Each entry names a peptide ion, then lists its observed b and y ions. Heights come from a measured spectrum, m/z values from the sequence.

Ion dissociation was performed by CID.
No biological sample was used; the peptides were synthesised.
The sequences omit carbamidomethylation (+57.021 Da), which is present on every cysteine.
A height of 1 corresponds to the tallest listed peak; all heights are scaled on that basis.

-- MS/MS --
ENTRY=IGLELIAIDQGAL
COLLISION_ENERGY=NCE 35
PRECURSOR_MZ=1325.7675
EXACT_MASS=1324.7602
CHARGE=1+
1194.673 | 1.00 <b12>,
710.445 | 0.34 <b7>,
1066.614 | 0.29 <b10>,
823.529 | 0.28 <b8>,
1123.636 | 0.26 <b11>,
938.556 | 0.18 <b9>,
687.367 | 0.08 <y7>,
639.408 | 0.07 <b6>,
1212.683 | 0.06 <y12>,
526.324 | 0.05 <b5>,
913.535 | 0.04 <y9>,
800.451 | 0.03 <y8>,
413.239 | 0.02 <b4>,
616.330 | 0.02 <y6>,
1042.578 | 0.02 <y10>,
1155.662 | 0.01 <y11>

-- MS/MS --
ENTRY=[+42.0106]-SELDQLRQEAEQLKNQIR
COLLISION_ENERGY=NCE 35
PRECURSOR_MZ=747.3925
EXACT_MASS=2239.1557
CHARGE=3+
530.305 | 1.00 <y4>,
658.399 | 0.93 <y5>,
935.000 | 0.82 <y15++>,
771.484 | 0.44 <y6>,
550.315 | 0.43 <y9++>,
1141.548 | 0.39 <b9>,
991.543 | 0.32 <y16++>,
884.447 | 0.30 <b7>,
877.487 | 0.28 <y14++>,
899.542 | 0.28 <y7>,
813.458 | 0.25 <y13++>,
1341.628 | 0.22 <b11>,
571.278 | 0.19 <b9++>,
1212.585 | 0.19 <b10>,
416.262 | 0.17 <y3>,
1012.506 | 0.17 <b8>,
1028.585 | 0.17 <y8>,
735.347 | 0.16 <b12++>,
756.916 | 0.15 <y12++>,
912.958 | 0.15 <b15++>,
606.796 | 0.14 <b10++>,
442.727 | 0.13 <b7++>,
728.346 | 0.12 <b6>,
614.836 | 0.11 <y10++>,
976.987 | 0.11 <b16++>,
1469.687 | 0.11 <b12>,
329.703 | 0.10 <y5++>,
615.262 | 0.10 <b5>,
678.865 | 0.10 <y11++>,
1056.064 | 0.10 <y17++>,
1099.622 | 0.10 <y9>,
1582.771 | 0.10 <b13>,
372.177 | 0.09 <b3>,
450.275 | 0.09 <y7++>,
386.245 | 0.08 <y6++>,
855.936 | 0.08 <b14++>,
259.092 | 0.07 <b2>,
487.203 | 0.07 <b4>,
514.796 | 0.07 <y8++>,
288.203 | 0.06 <y2>,
506.757 | 0.06 <b8++>,
671.318 | 0.06 <b11++>,
791.889 | 0.06 <b13++>,
1033.529 | 0.06 <b17++>,
1356.723 | 0.02 <y11>,
1228.664 | 0.01 <y10>

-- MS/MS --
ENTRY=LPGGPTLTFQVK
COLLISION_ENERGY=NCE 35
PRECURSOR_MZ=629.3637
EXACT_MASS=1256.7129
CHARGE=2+
572.822 | 1.00 <y11++>,
1047.583 | 0.17 <y10>,
933.540 | 0.12 <y8>,
622.356 | 0.08 <y5>,
990.562 | 0.04 <y9>,
1012.546 | 0.04 <b10>,
1111.615 | 0.04 <b11>,
521.308 | 0.03 <y4>,
735.440 | 0.03 <y6>,
325.187 | 0.02 <b4>,
467.274 | 0.02 <y8++>,
523.287 | 0.02 <b6>,
737.419 | 0.02 <b8>,
246.181 | 0.01 <y2>,
524.295 | 0.01 <y10++>,
836.488 | 0.01 <y7>,
884.488 | 0.01 <b9>,
1144.636 | 0.01 <y11>

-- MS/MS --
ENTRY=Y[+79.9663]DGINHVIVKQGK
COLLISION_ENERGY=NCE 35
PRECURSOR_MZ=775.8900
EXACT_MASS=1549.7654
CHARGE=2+
596.862 | 1.00 <y11++>,
1091.492 | 0.45 <b9>,
672.440 | 0.38 <y6>,
992.424 | 0.36 <b8>,
559.356 | 0.34 <y5>,
879.340 | 0.32 <b7>,
460.288 | 0.27 <y4>,
674.326 | 0.25 <b11++>,
643.212 | 0.21 <b5>,
654.375 | 0.20 <y12++>,
416.085 | 0.19 <b3>,
1219.587 | 0.17 <b10>,
702.837 | 0.15 <b12++>,
1022.611 | 0.15 <y9>,
908.568 | 0.14 <y8>,
332.193 | 0.12 <y3>,
568.351 | 0.11 <y10++>,
511.809 | 0.08 <y9++>,
610.297 | 0.07 <b10++>,
359.064 | 0.06 <b2>,
440.173 | 0.05 <b7++>,
454.787 | 0.05 <y8++>,
529.169 | 0.05 <b4>,
780.271 | 0.05 <b6>,
496.716 | 0.04 <b8++>,
1307.743 | 0.04 <y12>,
1347.646 | 0.04 <b11>,
546.250 | 0.03 <b9++>,
1135.695 | 0.03 <y10>,
1404.667 | 0.03 <b12>,
386.258 | 0.02 <y7++>,
390.639 | 0.02 <b6++>,
1192.716 | 0.01 <y11>

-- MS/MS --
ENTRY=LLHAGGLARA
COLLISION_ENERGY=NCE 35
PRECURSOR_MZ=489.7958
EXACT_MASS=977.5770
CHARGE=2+
376.712 | 1.00 <y8++>,
445.272 | 0.28 <b9++>,
615.357 | 0.25 <y7>,
544.320 | 0.23 <y6>,
364.234 | 0.17 <b3>,
435.271 | 0.15 <b4>,
752.416 | 0.08 <y8>,
433.254 | 0.05 <y9++>,
430.277 | 0.04 <y4>,
246.156 | 0.02 <y2>,
317.193 | 0.02 <y3>,
662.398 | 0.02 <b7>,
227.175 | 0.01 <b2>

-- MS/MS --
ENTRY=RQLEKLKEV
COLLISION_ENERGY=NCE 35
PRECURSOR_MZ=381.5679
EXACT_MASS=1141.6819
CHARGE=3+
375.224 | 1.00 <y3>,
448.787 | 0.35 <b7++>,
513.309 | 0.33 <b8++>,
527.294 | 0.31 <b4>,
398.251 | 0.19 <b3>,
308.705 | 0.17 <y5++>,
488.308 | 0.15 <y4>,
285.167 | 0.13 <b2>,
616.403 | 0.12 <y5>,
373.226 | 0.08 <y6++>,
118.086 | 0.06 <y1>,
655.389 | 0.06 <b5>,
768.473 | 0.06 <b6>,
244.658 | 0.04 <y4++>,
328.198 | 0.04 <b5++>,
264.150 | 0.02 <b4++>,
384.740 | 0.02 <b6++>

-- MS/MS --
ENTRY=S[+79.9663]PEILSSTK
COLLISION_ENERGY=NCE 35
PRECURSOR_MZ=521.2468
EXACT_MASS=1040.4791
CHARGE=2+
535.309 | 1.00 <y5>,
422.225 | 0.59 <y4>,
507.185 | 0.50 <b4>,
648.393 | 0.37 <y6>,
335.193 | 0.19 <y3>,
620.269 | 0.17 <b5>,
394.101 | 0.14 <b3>,
777.435 | 0.14 <y7>,
265.058 | 0.11 <b2>,
437.748 | 0.08 <y8++>,
707.301 | 0.05 <b6>,
248.160 | 0.03 <y2>,
895.381 | 0.03 <b8>,
389.221 | 0.02 <y7++>,
794.333 | 0.02 <b7>,
268.158 | 0.01 <y5++>

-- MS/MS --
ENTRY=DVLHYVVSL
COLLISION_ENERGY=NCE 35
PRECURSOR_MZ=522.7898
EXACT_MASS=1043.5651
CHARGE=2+
826.446 | 1.00 <b7>,
727.377 | 0.46 <b6>,
219.134 | 0.42 <y2>,
913.478 | 0.26 <b8>,
457.243 | 0.23 <b8++>,
318.202 | 0.15 <y3>,
717.393 | 0.11 <y6>,
413.727 | 0.05 <b7++>,
359.200 | 0.03 <y6++>,
830.477 | 0.03 <y7>,
215.103 | 0.02 <b2>,
417.271 | 0.02 <y4>,
628.309 | 0.02 <b5>,
415.742 | 0.01 <y7++>

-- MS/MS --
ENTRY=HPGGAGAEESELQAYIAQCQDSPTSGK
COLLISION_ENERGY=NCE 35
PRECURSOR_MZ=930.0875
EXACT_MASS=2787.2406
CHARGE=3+
1150.498 | 1.00 <b22++>,
806.343 | 0.89 <b9>,
1107.474 | 0.88 <y10>,
841.394 | 0.64 <b17++>,
749.334 | 0.54 <b15++>,
1178.511 | 0.52 <y11>,
979.415 | 0.50 <y9>,
489.267 | 0.49 <y5>,
905.424 | 0.43 <b18++>,
1249.548 | 0.34 <b24++>,
576.299 | 0.33 <y6>,
667.802 | 0.25 <b14++>,
985.439 | 0.24 <b19++>,
1293.064 | 0.24 <b25++>,
819.384 | 0.22 <y8>,
1049.468 | 0.22 <b20++>,
691.326 | 0.20 <y7>,
1291.595 | 0.16 <y12>,
490.211 | 0.15 <y9++>,
1321.575 | 0.11 <b26++>,
1263.560 | 0.10 <b13>,
1334.597 | 0.10 <b14>,
1135.501 | 0.09 <b12>,
1277.572 | 0.09 <y25++>,
1610.745 | 0.09 <b16>,
1497.661 | 0.08 <b15>,
291.166 | 0.06 <y3>,
589.759 | 0.06 <y11++>,
632.284 | 0.06 <b13++>,
646.301 | 0.06 <y12++>,
727.833 | 0.06 <y13++>,
763.351 | 0.06 <y14++>,
1022.417 | 0.06 <b11>,
1454.658 | 0.06 <y13>,
554.240 | 0.05 <y10++>,
1681.782 | 0.05 <b17>,
568.254 | 0.03 <b12++>,
827.380 | 0.03 <y15++>,
1525.695 | 0.03 <y14>,
1809.840 | 0.03 <b18>,
392.214 | 0.02 <y4>,
420.199 | 0.02 <b5>,
511.712 | 0.02 <b11++>,
677.300 | 0.02 <b8>,
883.923 | 0.02 <y16++>,
893.375 | 0.02 <b10>,
1156.521 | 0.02 <y21++>,
1199.024 | 0.02 <b23++>,
292.140 | 0.01 <b3>,
548.258 | 0.01 <b7>,
948.444 | 0.01 <y17++>,
1056.481 | 0.01 <y19++>,
1185.032 | 0.01 <y22++>

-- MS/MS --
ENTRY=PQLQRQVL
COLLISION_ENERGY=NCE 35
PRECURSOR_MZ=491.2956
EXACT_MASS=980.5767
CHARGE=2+
425.748 | 1.00 <b7++>,
756.473 | 0.50 <y6>,
376.214 | 0.44 <b6++>,
226.119 | 0.26 <b2>,
643.389 | 0.17 <y5>,
515.330 | 0.09 <y4>,
339.203 | 0.08 <b3>,
751.421 | 0.08 <b6>,
884.531 | 0.06 <y7>,
467.261 | 0.05 <b4>,
623.362 | 0.05 <b5>,
312.185 | 0.04 <b5++>,
359.229 | 0.03 <y3>,
850.489 | 0.03 <b7>,
231.170 | 0.02 <y2>,
442.769 | 0.02 <y7++>

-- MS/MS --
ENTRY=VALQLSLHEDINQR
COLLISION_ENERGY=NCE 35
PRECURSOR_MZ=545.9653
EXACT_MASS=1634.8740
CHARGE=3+
733.392 | 1.00 <y12++>,
612.820 | 0.41 <y10++>,
676.849 | 0.30 <y11++>,
768.910 | 0.28 <y13++>,
556.278 | 0.19 <y9++>,
456.220 | 0.07 <y7++>,
171.113 | 0.04 <b2>,
512.762 | 0.04 <y8++>,
525.340 | 0.04 <b5>,
284.197 | 0.03 <b3>,
412.255 | 0.03 <b4>,
725.456 | 0.03 <b7>,
774.374 | 0.02 <y6>,
610.338 | 0.01 <b11++>

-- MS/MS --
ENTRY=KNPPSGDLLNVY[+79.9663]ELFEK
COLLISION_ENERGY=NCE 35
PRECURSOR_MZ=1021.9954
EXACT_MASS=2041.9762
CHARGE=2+
900.926 | 1.00 <y15++>,
957.948 | 0.13 <y16++>,
1347.660 | 0.07 <y10>,
1800.846 | 0.07 <y15>,
908.380 | 0.05 <y6>,
1121.491 | 0.05 <y8>,
852.400 | 0.04 <y14++>,
948.943 | 0.04 <b16++>,
1703.793 | 0.04 <y14>,
696.331 | 0.03 <b7>,
922.499 | 0.03 <b9>,
1007.449 | 0.03 <y7>,
1135.611 | 0.03 <b11>,
1234.576 | 0.03 <y9>,
423.224 | 0.02 <y3>,
536.308 | 0.02 <y4>,
809.415 | 0.02 <b8>,
810.887 | 0.02 <b14++>,
1378.640 | 0.02 <b12>,
1620.767 | 0.02 <b14>,
665.350 | 0.01 <y5>,
754.345 | 0.01 <b13++>,
1036.542 | 0.01 <b10>,
1507.683 | 0.01 <b13>,
1606.740 | 0.01 <y13>,
1767.835 | 0.01 <b15>

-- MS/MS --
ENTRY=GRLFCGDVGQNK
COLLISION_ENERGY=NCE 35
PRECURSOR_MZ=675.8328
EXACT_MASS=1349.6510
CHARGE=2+
806.361 | 1.00 <b7>,
545.304 | 0.70 <y5>,
905.430 | 0.25 <b8>,
1090.510 | 0.23 <b10>,
446.236 | 0.13 <y4>,
962.451 | 0.11 <b9>,
1204.553 | 0.11 <b11>,
634.313 | 0.08 <b5>,
261.156 | 0.07 <y2>,
474.282 | 0.07 <b4>,
877.383 | 0.07 <y8>,
569.271 | 0.06 <y10++>,
647.322 | 0.05 <y11++>,
717.353 | 0.05 <y7>,
1137.536 | 0.04 <y10>,
660.331 | 0.03 <y6>,
691.334 | 0.03 <b6>,
1024.452 | 0.03 <y9>,
327.214 | 0.02 <b3>,
602.780 | 0.02 <b11++>,
214.130 | 0.01 <b2>,
403.684 | 0.01 <b7++>,
453.219 | 0.01 <b8++>,
481.729 | 0.01 <b9++>